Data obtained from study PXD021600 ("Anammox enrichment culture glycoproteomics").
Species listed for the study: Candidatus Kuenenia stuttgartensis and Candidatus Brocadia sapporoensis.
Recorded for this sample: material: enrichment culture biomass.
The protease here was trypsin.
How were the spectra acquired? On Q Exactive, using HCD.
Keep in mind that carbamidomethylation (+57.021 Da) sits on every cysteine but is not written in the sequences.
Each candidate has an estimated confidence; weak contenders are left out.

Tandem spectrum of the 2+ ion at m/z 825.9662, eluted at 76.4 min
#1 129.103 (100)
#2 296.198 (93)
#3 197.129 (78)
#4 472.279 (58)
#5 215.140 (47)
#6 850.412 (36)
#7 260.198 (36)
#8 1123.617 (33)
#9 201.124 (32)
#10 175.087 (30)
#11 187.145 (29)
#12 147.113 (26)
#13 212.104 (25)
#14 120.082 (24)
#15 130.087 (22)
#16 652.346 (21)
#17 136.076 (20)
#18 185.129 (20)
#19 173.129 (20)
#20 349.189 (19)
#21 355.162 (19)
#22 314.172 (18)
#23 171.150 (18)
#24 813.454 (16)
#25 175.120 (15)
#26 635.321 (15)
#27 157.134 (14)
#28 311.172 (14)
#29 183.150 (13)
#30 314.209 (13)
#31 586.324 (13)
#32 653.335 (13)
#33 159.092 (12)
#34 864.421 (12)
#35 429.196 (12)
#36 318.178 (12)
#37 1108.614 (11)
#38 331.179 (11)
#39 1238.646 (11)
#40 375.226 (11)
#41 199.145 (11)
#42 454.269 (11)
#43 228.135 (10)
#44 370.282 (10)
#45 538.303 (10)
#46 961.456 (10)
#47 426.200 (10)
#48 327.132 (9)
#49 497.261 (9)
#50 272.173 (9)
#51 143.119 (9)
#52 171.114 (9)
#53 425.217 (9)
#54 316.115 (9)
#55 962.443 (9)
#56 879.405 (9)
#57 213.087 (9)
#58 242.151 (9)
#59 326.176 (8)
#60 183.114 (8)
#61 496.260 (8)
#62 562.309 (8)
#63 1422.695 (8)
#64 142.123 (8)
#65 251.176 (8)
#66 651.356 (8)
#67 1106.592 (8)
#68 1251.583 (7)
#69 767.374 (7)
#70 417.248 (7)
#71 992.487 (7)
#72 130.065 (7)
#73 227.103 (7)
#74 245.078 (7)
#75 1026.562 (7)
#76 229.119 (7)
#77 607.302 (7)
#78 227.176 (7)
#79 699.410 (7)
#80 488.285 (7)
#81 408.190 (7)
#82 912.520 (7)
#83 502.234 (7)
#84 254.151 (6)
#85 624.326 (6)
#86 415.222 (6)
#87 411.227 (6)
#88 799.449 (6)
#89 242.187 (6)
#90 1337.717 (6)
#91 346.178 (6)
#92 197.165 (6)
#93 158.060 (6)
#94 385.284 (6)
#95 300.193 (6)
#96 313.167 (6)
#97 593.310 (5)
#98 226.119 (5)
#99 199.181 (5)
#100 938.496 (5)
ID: ITVVDPNVNLNPN[Deamidated]LK (0.90)
Chemical formula: C73H123N19O24; Precursor mass error: +11.5 ppm; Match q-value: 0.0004; From protein: S-layer protein (KsCSTR_09970, A0A6G7GLF5); Residues: 219-233; Neutral mass: 1649.918 Da; Order not fixed by the main ion series: I1-T2
Marked peaks:
- 147.11: y1
- 260.20: y2
- 375.23: y3
- 472.28: y4
- 586.32: y5
- 699.41: y6
- 813.45: y7
- 912.52: y8
- 1026.56: y9
- 1123.62: y10
- 562.31: y10(2+)
- 1238.65: y11
- 1337.72: y12
- 215.14: b2
- 314.21: b3
- 129.10: y1-H2O
- 130.09: y1-NH3
- 242.19: y2-H2O
- 454.27: y4-H2O
- 1106.59: y10-NH3
- 197.13: b2-H2O
- 296.20: b3-H2O
- 187.15: a2
- 300.19: TVV internal
- 311.17: PNV internal
- 314.17: VVD internal
- 326.18: PN[Deamidated]L internal
- 327.13: DPN internal
- 411.23: VVDP internal
- 415.22: TVVD internal
- 425.22: PNVN internal
- 426.20: VDPN internal
- 538.30: PNVNL internal
- 652.35: PNVNLN internal